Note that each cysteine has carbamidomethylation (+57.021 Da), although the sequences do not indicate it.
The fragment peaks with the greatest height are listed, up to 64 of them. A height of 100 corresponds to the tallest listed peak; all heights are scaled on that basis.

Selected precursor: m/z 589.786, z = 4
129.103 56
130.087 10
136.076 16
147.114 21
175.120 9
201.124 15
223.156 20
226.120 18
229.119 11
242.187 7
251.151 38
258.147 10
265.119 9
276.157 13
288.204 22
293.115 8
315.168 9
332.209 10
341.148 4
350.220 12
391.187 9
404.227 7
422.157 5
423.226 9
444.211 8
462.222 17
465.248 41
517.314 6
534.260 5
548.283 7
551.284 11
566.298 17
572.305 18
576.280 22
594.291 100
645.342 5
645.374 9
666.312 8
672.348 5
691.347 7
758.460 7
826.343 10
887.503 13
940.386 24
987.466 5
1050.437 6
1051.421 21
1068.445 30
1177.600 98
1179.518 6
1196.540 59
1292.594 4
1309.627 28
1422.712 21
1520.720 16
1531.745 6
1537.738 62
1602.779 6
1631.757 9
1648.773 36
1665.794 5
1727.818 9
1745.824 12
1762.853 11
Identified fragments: 129.103 y1-18, 130.087 y1-17, 147.114 y1, 201.124 internal-N[+0.9840]L-28, 223.156 a2, 226.120 internal-PQ, 229.119 internal-N[+0.9840]L, 242.187 internal-IK, 251.151 b2, 258.147 y2-18, 276.157 y2, 332.209 b3-18, 341.148 internal-PQN[+0.9840], 350.220 b3, 423.226 y3, 465.248 b4, 534.260 y4-17, 551.284 y4, 566.298 a5, 576.280 b5-18, 594.291 b5, 666.312 y5, 691.347 b6, 826.343 y6, 940.386 y7, 1050.437 y8-18, 1051.421 y8-17, 1068.445 y8, 1179.518 y9-17, 1196.540 y9, 1292.594 y10-17, 1309.627 y10, 1422.712 y11, 1520.720 y12-17, 1537.738 y12, 1648.773 y13-17, 1665.794 y13, 1745.824 y14-17, 1762.853 y14
Peptide call: HLVDEPQN[+0.9840]LIKQNCDQFEK
Chance of being right: 90%
Competing matches: HLVDEPQ[+0.9840]NLIKQNCDQFEK 5%
Molecular formula: C101H158N28O35S
Theoretical neutral mass: 2355.1165 Da
Taxon: Bos taurus
Observed mass: 2355.115 Da

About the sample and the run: Taxonomy: Homo sapiens. Protein digestion was performed with trypsin. Data were collected on Orbitrap Exploris 480. The software merged each recognised isotope cluster into one peak at charge 1.